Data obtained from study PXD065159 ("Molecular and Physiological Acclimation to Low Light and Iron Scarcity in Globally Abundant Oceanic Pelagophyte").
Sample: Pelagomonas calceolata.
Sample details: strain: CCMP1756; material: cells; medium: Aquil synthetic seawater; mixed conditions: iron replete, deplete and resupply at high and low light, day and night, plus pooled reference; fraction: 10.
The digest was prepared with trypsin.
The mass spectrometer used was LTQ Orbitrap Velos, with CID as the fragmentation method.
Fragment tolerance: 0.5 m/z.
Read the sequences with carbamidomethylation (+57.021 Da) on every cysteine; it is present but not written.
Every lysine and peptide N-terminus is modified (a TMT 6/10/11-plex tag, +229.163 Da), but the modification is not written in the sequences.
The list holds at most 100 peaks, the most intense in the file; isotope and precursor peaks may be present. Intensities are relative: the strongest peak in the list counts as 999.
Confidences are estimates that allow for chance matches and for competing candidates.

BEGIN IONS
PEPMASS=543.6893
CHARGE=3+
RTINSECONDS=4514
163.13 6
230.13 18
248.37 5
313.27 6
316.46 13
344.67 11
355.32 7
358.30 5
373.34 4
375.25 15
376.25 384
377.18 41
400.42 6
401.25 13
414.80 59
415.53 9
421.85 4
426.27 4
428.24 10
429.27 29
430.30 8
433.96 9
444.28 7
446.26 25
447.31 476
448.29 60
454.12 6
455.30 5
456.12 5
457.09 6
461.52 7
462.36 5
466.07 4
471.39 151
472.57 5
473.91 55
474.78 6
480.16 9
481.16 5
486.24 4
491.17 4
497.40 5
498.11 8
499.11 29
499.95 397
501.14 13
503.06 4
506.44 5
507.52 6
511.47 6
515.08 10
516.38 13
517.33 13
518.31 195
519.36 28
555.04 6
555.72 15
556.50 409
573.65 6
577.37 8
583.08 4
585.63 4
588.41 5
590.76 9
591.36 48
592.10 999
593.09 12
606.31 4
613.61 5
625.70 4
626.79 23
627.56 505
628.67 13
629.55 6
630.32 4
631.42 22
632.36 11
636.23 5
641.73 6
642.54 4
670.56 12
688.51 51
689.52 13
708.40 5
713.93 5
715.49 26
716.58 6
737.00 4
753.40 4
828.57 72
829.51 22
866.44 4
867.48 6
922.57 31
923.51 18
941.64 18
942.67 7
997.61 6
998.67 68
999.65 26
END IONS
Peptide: LAMLGIIGLAAK
Confidence in the match: secure
Modified residues: only the fixed ones; Molecular formula: C70[13C]8H139N15[15N]2O17S; Theoretical neutral mass: 1628.0465 Da; Matched intensity: 85%; Source protein: Plastid light harvesting protein (PCAL00307_LOCUS8122, A0A6S8TQ14); Location: 205-216; Species: Pelagomonas calceolata; Order not fixed by the main ion series: L1-G5
Annotated peaks: {"592.10": "b10++", "627.56": "b11++", "447.31": "y2", "556.50": "b9++", "499.95": "b8++", "376.25": "y1", "518.31": "y3", "471.39": "b7++", "828.57": "b6", "998.67": "b8", "448.29": "y2 M+1", "414.80": "b6++", "688.51": "y5", "377.18": "y1 M+1", "429.27": "y2-H2O", "519.36": "y3 M+1", "715.49": "b5", "999.65": "b8 M+1", "829.51": "b6 M+1", "631.42": "y4", "689.52": "y5 M+1", "632.36": "y4 M+1", "430.30": "y2-H2O M+1", "716.58": "b5 M+1"}